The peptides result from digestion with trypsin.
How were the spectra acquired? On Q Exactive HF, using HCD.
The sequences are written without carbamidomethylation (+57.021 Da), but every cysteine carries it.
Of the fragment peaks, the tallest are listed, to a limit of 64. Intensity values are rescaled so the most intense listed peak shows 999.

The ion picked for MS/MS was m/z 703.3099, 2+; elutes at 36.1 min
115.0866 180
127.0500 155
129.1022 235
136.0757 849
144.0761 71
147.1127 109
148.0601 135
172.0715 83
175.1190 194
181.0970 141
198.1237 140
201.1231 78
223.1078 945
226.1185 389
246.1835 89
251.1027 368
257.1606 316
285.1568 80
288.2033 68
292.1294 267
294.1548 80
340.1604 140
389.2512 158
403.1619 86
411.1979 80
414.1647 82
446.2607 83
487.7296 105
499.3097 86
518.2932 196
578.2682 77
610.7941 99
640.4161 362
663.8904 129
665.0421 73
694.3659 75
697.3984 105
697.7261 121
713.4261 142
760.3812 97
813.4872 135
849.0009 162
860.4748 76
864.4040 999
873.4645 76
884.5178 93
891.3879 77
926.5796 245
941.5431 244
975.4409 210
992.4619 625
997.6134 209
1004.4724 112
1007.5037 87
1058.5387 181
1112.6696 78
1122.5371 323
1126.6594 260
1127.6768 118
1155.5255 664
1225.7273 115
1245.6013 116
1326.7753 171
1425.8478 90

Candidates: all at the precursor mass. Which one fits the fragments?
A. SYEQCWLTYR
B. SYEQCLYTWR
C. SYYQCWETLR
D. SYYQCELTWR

C, peptide SYYQCWETLR. Count of matched b and y ions: 4 for A, 4 for B, 10 for C and 7 for D.

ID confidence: good
Fragment ions:
immonium Y	136.0757
y1	175.1190
a2	223.1078
b2	251.1027
y2	288.2033
int(YQ)	292.1294
y3	389.2512
b3	414.1647
y7-H2O 2+	487.7296
y4	518.2932
y8 2+	578.2682
y6	864.4040
y7-NH3	975.4409
y7	992.4619
y8	1155.5255